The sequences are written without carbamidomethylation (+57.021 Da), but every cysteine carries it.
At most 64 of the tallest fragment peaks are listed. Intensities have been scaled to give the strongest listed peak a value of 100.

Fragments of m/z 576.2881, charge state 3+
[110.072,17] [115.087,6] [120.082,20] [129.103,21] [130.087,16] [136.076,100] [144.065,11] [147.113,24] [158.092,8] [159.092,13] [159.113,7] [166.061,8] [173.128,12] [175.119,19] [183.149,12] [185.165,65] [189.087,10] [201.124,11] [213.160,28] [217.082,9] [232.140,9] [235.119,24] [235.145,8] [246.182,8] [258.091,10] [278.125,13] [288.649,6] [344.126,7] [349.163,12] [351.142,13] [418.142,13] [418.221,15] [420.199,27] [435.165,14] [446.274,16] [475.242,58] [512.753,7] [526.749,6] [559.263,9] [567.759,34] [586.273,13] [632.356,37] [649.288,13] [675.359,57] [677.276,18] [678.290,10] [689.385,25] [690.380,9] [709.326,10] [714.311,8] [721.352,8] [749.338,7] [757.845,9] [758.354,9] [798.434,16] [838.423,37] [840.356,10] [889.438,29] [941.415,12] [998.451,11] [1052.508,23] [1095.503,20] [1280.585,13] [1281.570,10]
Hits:
#1 VLPHNAPCYVTGWGR, probability 0.99
Mods: only the fixed ones
Formula: C78H115N23O20S
Calculated mass: 1725.8409 Da
Intensity explained: 62%
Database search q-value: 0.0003
Species: Danio rerio
Specificity: one end was not made by the enzyme
Peak assignments:
110.072 imm(H)
136.076 imm(Y)
158.092 y1-NH3
159.092 imm(W)
173.128 int. VT-CO
175.119 y1
185.165 a2
201.124 int. VT
213.160 b2
232.140 y2
235.119 int. PH
258.091 int. PC
288.649 y5++
349.163 int. PHN
418.221 y3
420.199 int. PHNA
475.242 y4
526.749 b9++
559.263 y5-NH3
632.356 b6
675.359 y6
678.290 int. PCYVTG
709.326 y12++
749.338 y13-NH3++
757.845 y13++
838.423 y7
889.438 b8
998.451 y8
1052.508 b9
1095.503 y9
1280.585 y11

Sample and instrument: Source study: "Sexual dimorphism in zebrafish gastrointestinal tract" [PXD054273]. The sample analysed here came from Danio rerio. Experimental condition: material: gastrointestinal tract. Protein cleavage by trypsin. Instrument used: Q Exactive HF. Fragmentation used: HCD.